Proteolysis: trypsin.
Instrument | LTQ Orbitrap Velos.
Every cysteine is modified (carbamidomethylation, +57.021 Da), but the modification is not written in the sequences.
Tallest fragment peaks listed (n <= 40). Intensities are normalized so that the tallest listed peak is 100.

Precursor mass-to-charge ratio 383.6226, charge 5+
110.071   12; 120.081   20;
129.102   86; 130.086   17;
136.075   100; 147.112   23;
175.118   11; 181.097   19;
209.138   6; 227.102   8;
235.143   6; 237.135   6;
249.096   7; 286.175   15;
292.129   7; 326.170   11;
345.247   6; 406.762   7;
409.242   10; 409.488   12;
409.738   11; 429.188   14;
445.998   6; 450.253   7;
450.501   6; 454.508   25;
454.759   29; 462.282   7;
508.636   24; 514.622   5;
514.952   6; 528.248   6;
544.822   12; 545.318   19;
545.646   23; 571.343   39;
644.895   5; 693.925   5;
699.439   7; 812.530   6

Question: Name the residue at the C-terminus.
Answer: Lysine, written K.

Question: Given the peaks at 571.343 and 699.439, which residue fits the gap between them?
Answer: Observed 128.096, residue mass 128.095, matched to lysine (K).

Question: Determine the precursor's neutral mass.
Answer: With 1.00728 as the proton mass, (m/z − 1.00728) × 5 = 1913.077 Da.

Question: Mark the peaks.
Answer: 136.08 (Y immonium), 129.10 (y1-H2O+), 571.34 (y5+), 508.64 (y13+++), 147.11 (y1+), 120.08 (F immonium), 130.09 (y1-NH3+), 286.18 (y5++), 429.19 (int YQH), 544.82 (y9++), 110.07 (H immonium), 326.17 (int PEV), 227.10 (int PE), 292.13 (int YQ), 462.28 (y8-H2O++), 406.76 (y7++), 699.44 (y6+), 209.14 (int HV-CO), 235.14 (a2+), 345.25 (y3+), 237.14 (int HV), 528.25 (b4+), 812.53 (y7+), 693.93 (y12++)

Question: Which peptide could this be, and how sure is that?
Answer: {"VYQHVAKFEIKPEVVK": "99%"}

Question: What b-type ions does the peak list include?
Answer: b4.

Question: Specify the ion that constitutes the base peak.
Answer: The identity of the m/z 136.075 peak is Y immonium: the immonium ion of tyrosine.